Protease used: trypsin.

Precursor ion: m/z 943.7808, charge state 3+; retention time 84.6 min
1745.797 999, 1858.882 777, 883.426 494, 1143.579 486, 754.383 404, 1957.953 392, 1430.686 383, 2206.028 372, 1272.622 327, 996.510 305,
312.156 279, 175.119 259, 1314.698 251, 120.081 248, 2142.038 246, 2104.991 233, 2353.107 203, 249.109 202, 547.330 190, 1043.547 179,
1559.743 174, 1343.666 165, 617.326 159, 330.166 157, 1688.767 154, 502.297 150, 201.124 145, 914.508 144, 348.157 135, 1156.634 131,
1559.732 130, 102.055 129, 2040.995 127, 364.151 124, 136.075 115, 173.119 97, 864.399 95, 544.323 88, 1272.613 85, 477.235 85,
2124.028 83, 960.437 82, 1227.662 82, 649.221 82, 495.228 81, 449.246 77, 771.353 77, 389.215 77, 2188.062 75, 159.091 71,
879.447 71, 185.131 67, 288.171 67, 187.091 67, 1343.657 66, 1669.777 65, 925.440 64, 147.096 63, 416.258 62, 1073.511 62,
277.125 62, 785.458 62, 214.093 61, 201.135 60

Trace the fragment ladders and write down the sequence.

From precursor m/z 943.7808 and charge 3+, the neutral mass comes to 2828.321 Da.

Reading the y ions from the C-terminus, with water plus a proton (19.018) as the start:
y1 175.119: +156.101 = R
y3 389.215: +214.096 = maybe D + V; order not shown
y4 502.297: +113.082 = L/I
y5 617.326: +115.029 = D
y6 754.383: +137.057 = H
y7 883.426: +129.043 = E
y8 996.510: +113.084 = L/I
y9 1143.579: +147.069 = F
y10 1272.622: +129.043 = E
y11 1343.657: +71.035 = A
y12 1430.686: +87.029 = S
y13 1559.732: +129.046 = E
y14 1688.767: +129.035 = E
y15 1745.797: +57.030 = G
y16 1858.882: +113.085 = L/I
y17 1957.953: +99.071 = V
y18 2104.991: +147.038 = M(+15.99)
y19 2206.028: +101.037 = T
y20 2353.107: +147.079 = F
From the end of the y ladder to the whole peptide (MH+): 476.22 = a stretch of undetermined residues

The b series is read from the N-terminus and starts from a proton (1.007):
b2 201.124: +200.117 = maybe L/I + S, or T + V; order not shown
b3 330.166: +129.042 = E
b4 477.235: +147.069 = F

Partial sequence: [gap 200.117]EFFTM[+15.9949]VLGEESAEFLEHDL[gap 214.096]R. L stands for leucine or isoleucine, which have the same mass.

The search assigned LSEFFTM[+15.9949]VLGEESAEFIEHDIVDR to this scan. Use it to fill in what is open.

- LS: calculated 200.116, observed 200.117
- VD: calculated 214.095, observed 214.096
Its calculated mass is 2828.321 Da, and the precursor gives 2828.321.

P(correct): 0.99
Peaks accounted for: y1 = 175.12, y3 = 389.22, y4 = 502.30, y5 = 617.33, y6 = 754.38, y7 = 883.43, y8 = 996.51, y9 = 1143.58, y10 = 1272.62, y11 = 1343.66, y12 = 1430.69, y13 = 1559.73, y14 = 1688.77, y15 = 1745.80, y16 = 1858.88, y17 = 1957.95, y18 = 2104.99, y19 = 2206.03, y20 = 2353.11, b2 = 201.12, b3 = 330.17, b4 = 477.24, y15-H2O^2 = 864.40, y18-CH4SO = 2041.00, y19-CH4SO = 2142.04, b3-H2O = 312.16, internal TM[+15.9949]V = 348.16, internal SEF = 364.15, internal FTM[+15.9949]V = 495.23, E immonium = 102.06, F immonium = 120.08